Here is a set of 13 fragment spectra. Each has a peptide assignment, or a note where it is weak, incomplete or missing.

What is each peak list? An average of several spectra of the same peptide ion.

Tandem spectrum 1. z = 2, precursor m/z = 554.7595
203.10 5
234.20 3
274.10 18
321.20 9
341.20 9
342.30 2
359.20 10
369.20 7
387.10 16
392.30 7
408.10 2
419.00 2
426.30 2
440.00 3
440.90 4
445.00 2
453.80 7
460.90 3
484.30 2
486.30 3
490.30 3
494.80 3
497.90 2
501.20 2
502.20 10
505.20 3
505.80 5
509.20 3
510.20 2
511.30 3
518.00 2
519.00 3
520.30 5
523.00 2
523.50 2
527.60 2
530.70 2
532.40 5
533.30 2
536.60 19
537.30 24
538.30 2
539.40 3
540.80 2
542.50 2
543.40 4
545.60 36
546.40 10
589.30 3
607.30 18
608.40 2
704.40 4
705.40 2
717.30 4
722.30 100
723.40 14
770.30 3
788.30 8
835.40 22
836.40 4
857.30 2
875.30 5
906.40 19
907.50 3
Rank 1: SDAIDSQASSK (confidence 99%)
Modified residues: none
Peaks accounted for:
y7: 722.30
p-H2O++: 545.60
y8: 835.40
y9: 906.40
b3: 274.10
y6: 607.30
b4: 387.10
y7 isotope: 723.40
a4: 359.20
b5: 502.20
y3: 321.20
b8: 788.30
b4-H2O: 369.20
y4: 392.30
b2: 203.10
b9: 875.30
y5: 520.30
y7-H2O: 704.40
b7: 717.30
y8 isotope: 836.40
y9 isotope: 907.50
y2: 234.20
b8-H2O: 770.30
y7-H2O isotope: 705.40
y6 isotope: 608.40
b9-H2O: 857.30

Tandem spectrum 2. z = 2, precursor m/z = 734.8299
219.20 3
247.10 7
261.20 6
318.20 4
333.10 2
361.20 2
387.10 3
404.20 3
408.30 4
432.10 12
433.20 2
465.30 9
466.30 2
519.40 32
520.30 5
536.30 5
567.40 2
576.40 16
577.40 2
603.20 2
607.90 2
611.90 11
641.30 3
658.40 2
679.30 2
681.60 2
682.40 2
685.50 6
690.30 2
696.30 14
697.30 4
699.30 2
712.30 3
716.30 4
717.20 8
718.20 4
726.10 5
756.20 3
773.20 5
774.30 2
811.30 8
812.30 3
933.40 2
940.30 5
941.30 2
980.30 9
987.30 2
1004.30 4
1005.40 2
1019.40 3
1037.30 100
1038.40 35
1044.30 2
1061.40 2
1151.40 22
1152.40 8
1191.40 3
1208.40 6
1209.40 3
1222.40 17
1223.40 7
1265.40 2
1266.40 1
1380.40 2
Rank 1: VFANPEDC(cam)AGFGKG (confidence 99%)
Modified residues: carbamidomethylation on C8
Peaks accounted for:
y10: 1037.30
y10 isotope: 1038.40
y10++: 519.40
y11: 1151.40
y12: 1222.40
y11++: 576.40
y7: 696.30
b4: 432.10
y12++: 611.90
y5: 465.30
y11 isotope: 1152.40
y8: 811.30
b2: 247.10
y12 isotope: 1223.40
y3: 261.20
b11: 1208.40
y13++: 685.50
b7: 773.20
y6: 536.30
y9: 940.30
b3: 318.20
y7 isotope: 697.30
y4: 408.30
b9: 1004.30
a2: 219.20
b6-NH3: 641.30
y10-H2O: 1019.40
b11 isotope: 1209.40
a4: 404.20
b7-NH3: 756.20
y8 isotope: 812.30
b11-NH3: 1191.40
b12: 1265.40
b4 isotope: 433.20
b10-NH3: 1044.30
b10: 1061.40
b6: 658.40
b7 isotope: 774.30
b8: 933.40
b9-NH3: 987.30
y5 isotope: 466.30
y9 isotope: 941.30
b9 isotope: 1005.40
b12 isotope: 1266.40

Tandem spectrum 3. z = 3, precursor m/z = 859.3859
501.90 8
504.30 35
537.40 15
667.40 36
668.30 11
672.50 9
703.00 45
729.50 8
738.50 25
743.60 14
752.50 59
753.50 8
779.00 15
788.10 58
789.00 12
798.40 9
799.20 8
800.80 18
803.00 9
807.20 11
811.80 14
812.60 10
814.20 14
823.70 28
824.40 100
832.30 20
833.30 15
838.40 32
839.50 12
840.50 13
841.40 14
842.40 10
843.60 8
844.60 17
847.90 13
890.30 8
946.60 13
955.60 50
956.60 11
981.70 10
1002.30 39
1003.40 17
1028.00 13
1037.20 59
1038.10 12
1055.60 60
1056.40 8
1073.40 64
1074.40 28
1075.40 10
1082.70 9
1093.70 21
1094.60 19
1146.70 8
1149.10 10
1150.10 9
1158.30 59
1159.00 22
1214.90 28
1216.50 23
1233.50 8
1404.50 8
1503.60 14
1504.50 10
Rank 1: VTYLVHDFEEGGGVAM(ox)GMYNQDK (confidence 80%) / VTYLVHDFEEGGGVAMGM(ox)YNQDK (confidence 10%)
The peaks do not settle the modification site.
Peaks accounted for (first sequence):
y9: 1073.40
b21++: 1158.30
b19++: 1037.20
b14++: 752.50
b15++: 788.10
b18++: 955.60
b13++: 703.00
y8: 1002.30
y5: 667.40
y4: 504.30
y9 isotope: 1074.40
y20+++: 738.50
y8 isotope: 1003.40
y9++: 537.40
b15-H2O++: 779.00
b14: 1503.60
b14-H2O++: 743.60
b18-H2O++: 946.60
b19-H2O++: 1028.00
y5 isotope: 668.30
b14 isotope: 1504.50
b21-H2O++: 1149.10
y13++: 672.50
y6: 798.40
b17++: 890.30
b13: 1404.50
b10: 1233.50
y8++: 501.90

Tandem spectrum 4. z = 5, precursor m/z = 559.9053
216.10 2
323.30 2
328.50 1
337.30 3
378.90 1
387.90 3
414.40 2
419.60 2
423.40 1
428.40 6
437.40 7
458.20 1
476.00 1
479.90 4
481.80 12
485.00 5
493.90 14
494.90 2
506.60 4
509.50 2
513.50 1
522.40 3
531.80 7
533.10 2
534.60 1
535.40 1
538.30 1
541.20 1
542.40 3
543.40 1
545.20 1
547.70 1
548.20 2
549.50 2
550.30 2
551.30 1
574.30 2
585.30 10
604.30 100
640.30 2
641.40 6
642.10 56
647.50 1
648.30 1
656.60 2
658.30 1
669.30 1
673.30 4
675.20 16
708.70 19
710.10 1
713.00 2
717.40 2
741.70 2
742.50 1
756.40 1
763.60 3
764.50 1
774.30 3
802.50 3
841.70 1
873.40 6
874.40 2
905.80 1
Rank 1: SKDDQVTVIGAGVTLHEALAAAEMLKK (confidence 99%)
Modified residues: none
Peaks accounted for:
y18+++: 604.30
y19+++: 642.10
y21+++: 708.70
y20+++: 675.20
b9++: 493.90
y17+++: 585.30
b8++: 437.40
b8: 873.40
b6: 673.30
b10++: 522.40
y14++: 763.60
b6++: 337.30
b16-H2O++: 802.50
b7: 774.30
y13++: 713.00
b8 isotope: 874.40
b2: 216.10

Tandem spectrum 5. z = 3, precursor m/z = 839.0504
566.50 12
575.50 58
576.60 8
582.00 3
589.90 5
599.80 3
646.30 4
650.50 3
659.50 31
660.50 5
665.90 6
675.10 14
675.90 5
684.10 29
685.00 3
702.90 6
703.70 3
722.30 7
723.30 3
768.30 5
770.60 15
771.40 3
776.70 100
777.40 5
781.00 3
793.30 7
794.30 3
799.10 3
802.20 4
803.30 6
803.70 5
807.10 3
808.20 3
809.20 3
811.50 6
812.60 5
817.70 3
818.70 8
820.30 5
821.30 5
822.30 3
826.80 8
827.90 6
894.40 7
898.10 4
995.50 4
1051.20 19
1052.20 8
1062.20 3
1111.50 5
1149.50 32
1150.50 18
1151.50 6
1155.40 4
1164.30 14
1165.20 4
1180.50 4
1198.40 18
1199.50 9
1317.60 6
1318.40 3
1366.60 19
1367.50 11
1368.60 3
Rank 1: TSPEPQREDASPAPGTTAEEAMSR (confidence 90%)
Modified residues: none
Peaks accounted for:
y22+++: 776.70
y11++: 575.50
y11: 1149.50
y13++: 659.50
b13++: 684.10
y20++: 1051.20
b13: 1366.60
b11 or y23-H2O++: 1198.40
y11 isotope: 1150.50
y22++: 1164.30
b13-H2O++ or b13-NH3++: 675.10
b13 isotope: 1367.50
y7: 793.30
y6: 722.30
y8: 894.40
y14++: 702.90
b16++: 811.50
y13: 1317.60
b10: 1111.50
b11-H2O: 1180.50
y9: 995.50
y7 isotope: 794.30
y13 isotope: 1318.40

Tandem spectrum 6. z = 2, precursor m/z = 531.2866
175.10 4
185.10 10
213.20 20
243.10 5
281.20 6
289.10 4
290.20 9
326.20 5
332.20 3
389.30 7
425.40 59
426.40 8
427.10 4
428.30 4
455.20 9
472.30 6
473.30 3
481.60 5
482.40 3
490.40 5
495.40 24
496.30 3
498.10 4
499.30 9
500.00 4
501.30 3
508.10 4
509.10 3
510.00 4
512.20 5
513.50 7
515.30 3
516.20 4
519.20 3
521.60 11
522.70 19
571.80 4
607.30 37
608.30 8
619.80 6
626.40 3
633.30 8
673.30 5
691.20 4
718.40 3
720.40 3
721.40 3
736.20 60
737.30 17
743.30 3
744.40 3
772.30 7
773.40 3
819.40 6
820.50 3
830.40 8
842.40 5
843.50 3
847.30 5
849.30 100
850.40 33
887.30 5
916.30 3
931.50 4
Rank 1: VLIEAM(ox)VDR (confidence 99%)
Modified residues: oxidation on M6
Peaks accounted for:
y7: 849.30
y6: 736.20
y7++: 425.40
y5: 607.30
y7 isotope: 850.40
b2: 213.20
y6 isotope: 737.30
a2: 185.10
y2: 290.20
b4: 455.20
y5 isotope: 608.30
b7: 772.30
y3: 389.30
b6: 673.30
b8: 887.30
b3: 326.20
y1: 175.10
y4-NH3: 519.20
b7 isotope: 773.40

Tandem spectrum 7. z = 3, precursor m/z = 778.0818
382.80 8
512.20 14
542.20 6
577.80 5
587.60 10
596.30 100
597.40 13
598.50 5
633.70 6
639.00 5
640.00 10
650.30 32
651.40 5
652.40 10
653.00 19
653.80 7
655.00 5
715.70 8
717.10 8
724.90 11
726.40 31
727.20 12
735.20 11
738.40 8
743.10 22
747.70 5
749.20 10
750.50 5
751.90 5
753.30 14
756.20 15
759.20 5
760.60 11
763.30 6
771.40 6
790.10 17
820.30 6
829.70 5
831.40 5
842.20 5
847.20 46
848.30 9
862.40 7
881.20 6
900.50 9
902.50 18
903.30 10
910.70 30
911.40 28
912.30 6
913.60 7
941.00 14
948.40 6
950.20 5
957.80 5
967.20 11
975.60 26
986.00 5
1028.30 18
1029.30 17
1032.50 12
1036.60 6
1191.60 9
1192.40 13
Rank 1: Q(pyro)GTLEQLQFIPGHHLPQHLR (confidence 99%)
Modified residues: cyclisation to pyroglutamate on Q1
Peaks accounted for:
y10++: 596.30
y14++: 847.20
y5: 650.30
y12++: 726.40
y15++: 910.70
y16++: 975.60
y11++: 653.00
b9: 1028.30
b7: 753.30
b5: 512.20
y17++: 1032.50
b7-H2O or y19-H2O+++: 735.20
y10: 1191.60
y7: 900.50
y6: 763.30
y5 isotope: 651.40

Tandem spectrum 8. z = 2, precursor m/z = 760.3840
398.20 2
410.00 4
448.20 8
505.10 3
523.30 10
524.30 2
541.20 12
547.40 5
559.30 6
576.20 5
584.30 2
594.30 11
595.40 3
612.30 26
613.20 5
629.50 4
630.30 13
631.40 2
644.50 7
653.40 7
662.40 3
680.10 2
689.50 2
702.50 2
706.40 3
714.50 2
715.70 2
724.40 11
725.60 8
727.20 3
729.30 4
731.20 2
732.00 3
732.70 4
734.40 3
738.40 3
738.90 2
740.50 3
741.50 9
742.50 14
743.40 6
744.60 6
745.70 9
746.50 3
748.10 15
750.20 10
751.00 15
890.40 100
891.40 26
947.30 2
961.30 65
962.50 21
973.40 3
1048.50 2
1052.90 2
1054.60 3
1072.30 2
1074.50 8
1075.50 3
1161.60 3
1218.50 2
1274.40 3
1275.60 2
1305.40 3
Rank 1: TLSGSIAPMDVC(cam)IR (confidence 99%)
Modified residues: carbamidomethylation on C12
Peaks accounted for:
y7: 890.40
y8: 961.30
b7-H2O: 612.30
y7 isotope: 891.40
b7: 630.30
b6-H2O: 541.20
y3: 448.20
y9: 1074.50
y12++: 653.40
b6: 559.30
y4: 547.40
b7-H2O isotope: 613.20
b10: 973.40
b11-H2O: 1054.60
y9 isotope: 1075.50
y5: 662.40
y10: 1161.60
b7 isotope: 631.40
y11: 1218.50

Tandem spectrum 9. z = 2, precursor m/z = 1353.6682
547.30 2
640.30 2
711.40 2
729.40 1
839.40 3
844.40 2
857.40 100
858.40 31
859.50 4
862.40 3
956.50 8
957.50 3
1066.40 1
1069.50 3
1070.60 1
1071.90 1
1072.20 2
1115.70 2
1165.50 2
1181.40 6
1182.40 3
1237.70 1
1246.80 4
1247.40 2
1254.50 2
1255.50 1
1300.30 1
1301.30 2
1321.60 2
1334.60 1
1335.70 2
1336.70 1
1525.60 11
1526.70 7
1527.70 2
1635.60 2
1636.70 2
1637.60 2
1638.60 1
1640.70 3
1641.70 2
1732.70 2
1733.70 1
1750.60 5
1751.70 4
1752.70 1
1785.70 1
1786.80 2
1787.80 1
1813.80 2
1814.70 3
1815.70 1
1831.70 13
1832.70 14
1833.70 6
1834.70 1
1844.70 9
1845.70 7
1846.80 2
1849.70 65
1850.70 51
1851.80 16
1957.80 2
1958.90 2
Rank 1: TIYVSGQIGM(ox)DPSSGQLVPGGVAEEAK (confidence 99%)
Modified residues: oxidation on M10
Peaks accounted for:
y9: 857.40
b18: 1849.70
b18 isotope: 1850.70
y9 isotope: 858.40
b18-H2O isotope: 1832.70
b18-H2O: 1831.70
y16: 1525.60
y19: 1844.70
y10: 956.50
y16 isotope: 1526.70
y19 isotope: 1845.70
b11: 1181.40
b17: 1750.60
b17 isotope: 1751.70
y25++: 1246.80
y9-H2O: 839.40
y17: 1640.70
y10 isotope: 957.50
b11 isotope: 1182.40
y11: 1069.50
b8: 862.40
y23++: 1115.70
y13: 1254.50
y17 isotope: 1641.70
y11 isotope: 1070.60
y13 isotope: 1255.50

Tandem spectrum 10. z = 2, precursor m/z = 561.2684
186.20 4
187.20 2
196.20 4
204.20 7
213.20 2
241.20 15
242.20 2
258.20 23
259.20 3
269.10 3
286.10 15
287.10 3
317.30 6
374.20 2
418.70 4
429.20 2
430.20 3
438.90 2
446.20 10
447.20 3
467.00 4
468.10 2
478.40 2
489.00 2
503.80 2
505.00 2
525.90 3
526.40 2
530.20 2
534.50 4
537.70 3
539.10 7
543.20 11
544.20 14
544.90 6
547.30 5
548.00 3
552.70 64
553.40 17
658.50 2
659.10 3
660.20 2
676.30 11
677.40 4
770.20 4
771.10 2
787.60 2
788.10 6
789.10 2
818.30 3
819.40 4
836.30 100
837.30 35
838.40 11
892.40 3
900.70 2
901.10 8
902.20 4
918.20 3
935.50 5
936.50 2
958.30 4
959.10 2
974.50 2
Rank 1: WVC(cam)ETELGK (confidence 99%)
Modified residues: carbamidomethylation on C3
Peaks accounted for:
y7: 836.30
p-H2O++: 552.70
y7 isotope: 837.30
a2: 258.20
b2: 286.10
b5 or y6: 676.30
b3 or y4: 446.20
y2: 204.20
y3: 317.30
y8: 935.50
y2-H2O: 186.20
y7-NH3: 819.40
y7-H2O: 818.30
y5-NH3: 530.20
y8 isotope: 936.50

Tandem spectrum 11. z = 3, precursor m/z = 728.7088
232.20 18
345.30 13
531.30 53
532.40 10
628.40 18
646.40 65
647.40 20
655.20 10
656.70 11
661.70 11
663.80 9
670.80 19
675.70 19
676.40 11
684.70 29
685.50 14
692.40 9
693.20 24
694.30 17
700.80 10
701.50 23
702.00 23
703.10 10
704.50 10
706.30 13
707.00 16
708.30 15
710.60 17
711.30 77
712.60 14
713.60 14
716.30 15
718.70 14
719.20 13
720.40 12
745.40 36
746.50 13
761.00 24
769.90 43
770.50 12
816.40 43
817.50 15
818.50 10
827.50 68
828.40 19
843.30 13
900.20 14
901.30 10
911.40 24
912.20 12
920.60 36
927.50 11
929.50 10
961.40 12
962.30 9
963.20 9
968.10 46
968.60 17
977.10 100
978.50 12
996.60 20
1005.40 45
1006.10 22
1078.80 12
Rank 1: VVHDSGLSVTEMIAVDWIGR (confidence 90%)
Modified residues: none
Peaks accounted for:
b18++: 977.10
b14-H2O++: 711.30
b16++: 827.50
y5: 646.40
y4: 531.30
b18-H2O++: 968.10
b19++: 1005.40
y7: 816.40
b15++: 769.90
y6: 745.40
b17++: 920.60
b15-H2O++: 761.00
b19-H2O++: 996.60
y5 isotope: 647.40
y2: 232.20
b12++ or y5-H2O: 628.40
b7: 708.30
y7 isotope: 817.50
y6 isotope: 746.50
y3: 345.30
y8: 929.50
y4 isotope: 532.40

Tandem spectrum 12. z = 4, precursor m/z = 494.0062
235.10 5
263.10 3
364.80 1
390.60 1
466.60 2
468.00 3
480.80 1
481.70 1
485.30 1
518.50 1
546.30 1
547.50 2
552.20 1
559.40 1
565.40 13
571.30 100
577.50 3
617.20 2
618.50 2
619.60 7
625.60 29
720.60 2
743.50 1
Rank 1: VYGTIYHVNHGNPFNLK (confidence 90%)
Modified residues: none
Peaks accounted for:
y15+++: 571.30
y16+++: 625.60
y15-H2O+++ or y15-NH3+++: 565.40
a2: 235.10
b2: 263.10

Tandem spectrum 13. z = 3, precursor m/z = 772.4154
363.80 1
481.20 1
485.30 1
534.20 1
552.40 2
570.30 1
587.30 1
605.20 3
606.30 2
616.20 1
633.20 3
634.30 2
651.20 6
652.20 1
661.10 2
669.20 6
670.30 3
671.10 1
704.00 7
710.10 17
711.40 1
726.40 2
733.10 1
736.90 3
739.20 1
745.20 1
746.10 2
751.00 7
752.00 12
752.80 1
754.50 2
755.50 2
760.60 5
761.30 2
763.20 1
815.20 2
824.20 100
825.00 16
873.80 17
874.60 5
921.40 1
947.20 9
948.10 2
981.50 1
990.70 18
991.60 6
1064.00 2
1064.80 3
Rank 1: TSFSM(ox)VPPLQQELDKLPQLK (confidence 90%)
Modified residues: oxidation on M5
Peaks accounted for:
y14++: 824.20
y17++: 990.70
y18+++: 710.10
y15++: 873.80
y16++: 947.20
b6: 669.20
b6-H2O: 651.20
y14-H2O++: 815.20
y18++: 1064.00
b6-H2O isotope: 652.20

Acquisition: Species sampled: Rattus norvegicus. Fragmentation = CID. Low-resolution MS/MS; allow 0.5 m/z on fragment masses.